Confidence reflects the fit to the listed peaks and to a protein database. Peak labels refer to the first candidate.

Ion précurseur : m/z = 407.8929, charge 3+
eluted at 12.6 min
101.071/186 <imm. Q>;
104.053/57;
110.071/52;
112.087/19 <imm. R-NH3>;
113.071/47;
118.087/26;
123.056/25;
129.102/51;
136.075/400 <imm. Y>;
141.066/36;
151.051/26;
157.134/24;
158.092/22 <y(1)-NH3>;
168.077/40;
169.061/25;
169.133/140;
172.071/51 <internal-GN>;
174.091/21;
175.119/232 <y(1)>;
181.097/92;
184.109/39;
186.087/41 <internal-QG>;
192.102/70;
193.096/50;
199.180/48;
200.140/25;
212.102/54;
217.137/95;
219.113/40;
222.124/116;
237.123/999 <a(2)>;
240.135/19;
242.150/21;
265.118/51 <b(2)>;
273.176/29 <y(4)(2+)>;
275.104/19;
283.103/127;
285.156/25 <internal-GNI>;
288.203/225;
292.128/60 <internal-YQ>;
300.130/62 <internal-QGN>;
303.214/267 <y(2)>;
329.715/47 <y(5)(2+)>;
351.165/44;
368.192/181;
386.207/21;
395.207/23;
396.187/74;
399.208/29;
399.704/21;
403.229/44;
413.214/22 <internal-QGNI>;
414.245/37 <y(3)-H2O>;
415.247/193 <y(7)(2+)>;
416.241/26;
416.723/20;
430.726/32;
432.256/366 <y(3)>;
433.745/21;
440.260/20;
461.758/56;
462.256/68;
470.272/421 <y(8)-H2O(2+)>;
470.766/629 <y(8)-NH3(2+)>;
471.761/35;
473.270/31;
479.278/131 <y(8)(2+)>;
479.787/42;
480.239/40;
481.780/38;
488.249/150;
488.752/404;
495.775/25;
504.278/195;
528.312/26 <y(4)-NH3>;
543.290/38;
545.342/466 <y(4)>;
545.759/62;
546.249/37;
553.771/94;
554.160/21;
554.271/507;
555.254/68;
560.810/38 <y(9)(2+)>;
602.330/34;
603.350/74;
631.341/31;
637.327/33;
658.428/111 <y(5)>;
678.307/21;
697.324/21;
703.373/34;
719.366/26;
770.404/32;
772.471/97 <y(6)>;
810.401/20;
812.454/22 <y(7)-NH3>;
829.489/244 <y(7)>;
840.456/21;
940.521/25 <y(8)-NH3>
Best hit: TYQGNIIEKR
Probability correct: 99%
Modified residues: none
Chemical formula: C53H88N16O17
Calculated monoisotopic mass: 1220.6513 Da
Error: +4.5 ppm
Explained intensity: 55%
Backbone bonds with an ion: 9 of 9
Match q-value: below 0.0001
Precursor neutral mass: 1220.657 Da

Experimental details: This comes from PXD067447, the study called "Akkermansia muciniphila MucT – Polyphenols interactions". In terms of species, the sample is from Akkermansia muciniphila ATCC BAA-835. The sample: strain: MucT (ATCC BAA-835); material: cells; medium: basal medium; treatment: vehicle control; time: 12 h. Digestion was done with trypsin. Measured on Orbitrap Exploris 480 (HCD).